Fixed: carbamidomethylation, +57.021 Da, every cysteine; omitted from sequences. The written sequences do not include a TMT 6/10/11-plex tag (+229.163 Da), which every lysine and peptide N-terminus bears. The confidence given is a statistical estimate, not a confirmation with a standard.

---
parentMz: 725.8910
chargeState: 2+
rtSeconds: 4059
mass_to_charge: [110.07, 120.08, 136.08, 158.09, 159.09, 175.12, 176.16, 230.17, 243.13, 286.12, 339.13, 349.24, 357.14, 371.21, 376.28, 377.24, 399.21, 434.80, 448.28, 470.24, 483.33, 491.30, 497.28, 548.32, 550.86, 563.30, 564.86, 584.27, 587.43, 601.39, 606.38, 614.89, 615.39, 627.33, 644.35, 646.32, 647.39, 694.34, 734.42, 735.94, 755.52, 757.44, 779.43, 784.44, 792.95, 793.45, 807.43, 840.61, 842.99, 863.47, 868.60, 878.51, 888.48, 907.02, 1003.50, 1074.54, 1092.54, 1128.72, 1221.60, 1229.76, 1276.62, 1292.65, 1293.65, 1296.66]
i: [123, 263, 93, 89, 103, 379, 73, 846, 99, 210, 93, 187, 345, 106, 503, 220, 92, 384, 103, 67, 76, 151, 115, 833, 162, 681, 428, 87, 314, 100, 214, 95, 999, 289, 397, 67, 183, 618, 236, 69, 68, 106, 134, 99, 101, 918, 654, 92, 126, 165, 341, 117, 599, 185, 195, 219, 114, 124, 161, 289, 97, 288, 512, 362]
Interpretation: FADMIPMGLAR
Match confidence: near certain
Calculated monoisotopic mass: 1449.7675 Da
Precursor error: -0.0 ppm
Intensity explained: 39%
Backbone bonds with an ion: 7 of 10
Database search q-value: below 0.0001
Protein: Cytochrome P450 2A5 (Cyp2a5, P20852)
Location: 362-372
Neutral mass: 1449.767 Da
Stretches of unproven order: P6-G8, L9-A10
Annotation: immonium F at 120.08, y_1-NH3 at 158.09, y_1 at 175.12, cleaved tag at 230.17, internal-PMG at 286.12, a_1 at 349.24, b_1 at 377.24, internal-IPMG at 399.21, b_2 at 448.28, internal-PMGLA at 470.24, b_3 at 563.30, y_6-NH3 at 627.33, y_6 at 644.35, b_4 at 694.34, y_7 at 757.44, a_5 at 779.43, b_5 at 807.43, y_8 at 888.48, y_9 at 1003.50, y_10 at 1074.54, b_8 at 1092.54
Probably co-isolated: KPALPYTPGSDVAGIIESVGDK [z=4] - y_1 at 376.28, y_2 at 491.30, y_3 at 548.32, y_4 at 647.39, y_5 at 734.42, b_3 at 755.52, y_6 at 863.47, b_4 at 868.60, b_6 at 1128.72, b_7 at 1229.76

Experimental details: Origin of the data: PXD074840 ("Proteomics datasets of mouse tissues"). Species of origin: Mus musculus. enzyme=trypsin. The peptide ions were fragmented by HCD; the mass spectrometer was Orbitrap Exploris 240.